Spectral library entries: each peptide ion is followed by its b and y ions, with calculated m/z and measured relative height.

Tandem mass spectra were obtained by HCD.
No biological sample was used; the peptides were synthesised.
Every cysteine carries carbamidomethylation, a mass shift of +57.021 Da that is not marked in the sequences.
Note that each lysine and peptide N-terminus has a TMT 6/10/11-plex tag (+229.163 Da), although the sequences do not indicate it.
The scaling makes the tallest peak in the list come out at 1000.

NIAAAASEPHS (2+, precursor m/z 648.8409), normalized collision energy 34
243.11 (390) <y2>
340.16 (1000) <y3>
344.21 (180) <b1>
457.30 (210) <b2>
528.33 (290) <b3>
596.32 (160) <b10(2+)>
599.37 (440) <b4>
670.41 (510) <b5>
741.45 (560) <b6>
828.48 (430) <b7>
957.52 (960) <b8>

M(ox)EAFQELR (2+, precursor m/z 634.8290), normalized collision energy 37
175.12 (590) <y1>
288.20 (1000) <y2>
377.21 (26) <b1>
382.21 (51) <y6(2+)>
417.25 (26) <y3>
506.25 (51) <b2>
545.30 (51) <y4>
577.29 (103) <b3>
692.37 (77) <y5>
724.35 (103) <b4>
763.41 (282) <y6>
852.41 (77) <b5>
892.45 (282) <y7>
981.45 (103) <b6>

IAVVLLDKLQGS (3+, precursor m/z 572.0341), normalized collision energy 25
106.05 (30) <y1>
163.07 (60) <y2>
291.13 (110) <y3>
404.21 (60) <y4>
495.30 (30) <y7(2+)>
513.36 (130) <b3>
551.84 (20) <y8(2+)>
612.43 (530) <b4>
655.94 (1000) <b8(2+)>
712.49 (640) <b9(2+)>
725.51 (530) <b5>
761.47 (60) <y5>
776.52 (240) <b10(2+)>
838.60 (40) <b6>
876.50 (210) <y6>
953.62 (20) <b7>
989.58 (70) <y7>
1102.67 (20) <y8>

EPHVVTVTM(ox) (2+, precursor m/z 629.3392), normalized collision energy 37
166.05 (260) <y1>
267.10 (466) <y2>
346.70 (712) <b4(2+)>
359.21 (356) <b1>
366.17 (27) <y3>
396.23 (260) <b5(2+)>
446.76 (137) <b6(2+)>
456.27 (123) <b2>
467.22 (14) <y4>
496.29 (14) <b7(2+)>
593.32 (1000) <b3>
692.39 (342) <b4>
791.46 (164) <b5>
892.51 (82) <b6>
991.58 (14) <b7>

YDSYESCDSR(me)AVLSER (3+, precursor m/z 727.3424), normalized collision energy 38
175.12 (400) <y1>
304.16 (30) <y2>
391.19 (70) <y3>
393.23 (90) <b1>
466.27 (1000) <y8(2+)>
504.28 (110) <y4>
508.26 (210) <b2>
523.78 (30) <y9(2+)>
595.29 (150) <b3>
603.35 (90) <y5>
647.31 (70) <y11(2+)>
674.38 (200) <y6>
753.82 (20) <b10(2+)>
758.36 (110) <b4>
789.34 (20) <b11(2+)>
793.37 (20) <y13(2+)>
836.88 (110) <y14(2+)>
838.87 (60) <b12(2+)>
887.40 (140) <b5>
894.40 (20) <y15(2+)>
895.42 (50) <b13(2+)>
931.53 (20) <y8>
974.43 (50) <b6>
1003.45 (60) <b15(2+)>
1249.49 (130) <b8>

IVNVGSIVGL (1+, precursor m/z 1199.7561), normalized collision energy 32
288.19 (30) <y3>
343.25 (580) <b1>
442.32 (550) <b2>
556.37 (1000) <b3>
655.43 (700) <b4>
712.46 (370) <b5>
758.44 (20) <y8>
799.49 (950) <b6>
857.51 (10) <y9>
912.57 (740) <b7>
1011.64 (610) <b8>
1068.66 (170) <b9>

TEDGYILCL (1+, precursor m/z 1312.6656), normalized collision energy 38
292.13 (65) <y2>
331.22 (172) <b1>
460.26 (194) <b2>
575.29 (839) <b3>
632.31 (634) <b4>
795.37 (1000) <b5>
908.46 (301) <b6>
1021.54 (86) <b7>